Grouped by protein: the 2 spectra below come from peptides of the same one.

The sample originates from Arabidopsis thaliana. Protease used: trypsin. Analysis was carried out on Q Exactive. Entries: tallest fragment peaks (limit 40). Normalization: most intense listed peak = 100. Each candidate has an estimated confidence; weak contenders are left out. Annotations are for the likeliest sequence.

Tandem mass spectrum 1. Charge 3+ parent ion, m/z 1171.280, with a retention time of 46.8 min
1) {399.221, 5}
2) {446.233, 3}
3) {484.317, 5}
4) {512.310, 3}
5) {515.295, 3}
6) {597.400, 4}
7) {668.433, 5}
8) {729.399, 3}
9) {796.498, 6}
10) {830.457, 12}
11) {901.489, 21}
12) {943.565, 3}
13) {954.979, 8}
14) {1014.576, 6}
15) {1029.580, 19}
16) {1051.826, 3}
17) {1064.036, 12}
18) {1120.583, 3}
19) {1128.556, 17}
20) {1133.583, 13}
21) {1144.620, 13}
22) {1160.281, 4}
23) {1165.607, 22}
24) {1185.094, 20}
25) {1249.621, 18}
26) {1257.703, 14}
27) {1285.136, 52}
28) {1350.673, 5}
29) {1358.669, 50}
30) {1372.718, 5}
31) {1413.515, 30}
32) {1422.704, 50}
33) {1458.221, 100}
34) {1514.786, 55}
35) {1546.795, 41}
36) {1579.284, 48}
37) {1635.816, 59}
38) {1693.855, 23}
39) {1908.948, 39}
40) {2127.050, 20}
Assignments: b4 = 484.32 | y9^2 = 515.30 | b5 = 597.40 | b6 = 668.43 | y6 = 729.40 | b7 = 796.50 | y7 = 830.46 | y8 = 901.49 | b8 = 943.57 | y17^2 = 954.98 | y9 = 1029.58 | y19^2 = 1064.04 | y20^2 = 1128.56 | y30^3 = 1133.58 | y10 = 1144.62 | p-NH3^3 = 1165.61 | y21^2 = 1185.09 | y22^2 = 1249.62 | y11 = 1257.70 | y23^2 = 1285.14 | y24^2 = 1358.67 | y12 = 1372.72 | y25^2 = 1422.70 | y26^2 = 1458.22 | y14 = 1546.80 | y28^2 = 1579.28 | y29^2 = 1635.82 | y15 = 1693.86 | y17 = 1908.95 | y19 = 2127.05
Top candidate: LKLELAQFAELEAFSQFSSDLDKATQNQLAR
Certainty: very strong

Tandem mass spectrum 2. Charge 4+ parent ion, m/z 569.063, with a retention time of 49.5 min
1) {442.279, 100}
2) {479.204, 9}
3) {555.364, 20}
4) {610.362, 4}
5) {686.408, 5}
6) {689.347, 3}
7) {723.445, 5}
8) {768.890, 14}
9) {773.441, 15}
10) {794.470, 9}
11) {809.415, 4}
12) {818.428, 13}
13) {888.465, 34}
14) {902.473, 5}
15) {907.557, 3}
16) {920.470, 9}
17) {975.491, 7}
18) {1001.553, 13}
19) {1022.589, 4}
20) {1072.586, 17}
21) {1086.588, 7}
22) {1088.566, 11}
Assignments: y4 = 442.28 | y5 = 555.36 | internal-PLQTGL = 610.36 | y6 = 686.41 | b6 = 689.35 | y7 = 773.44 | y8 = 888.47 | b9 = 975.49 | y9 = 1001.55 | y10 = 1072.59 | b10 = 1088.57
Top candidate: SVYEPLQTGLIAIDSMIPIGR
Certainty: very strong

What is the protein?
ATP synthase subunit alpha, chloroplastic (atpA, P56757).

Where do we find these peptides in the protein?
SVYEPLQTGLIAIDSMIPIGR (142-162), LKLELAQFAELEAFSQFSSDLDKATQNQLAR (383-413).

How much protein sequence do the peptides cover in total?
52 of 507 residues (10%).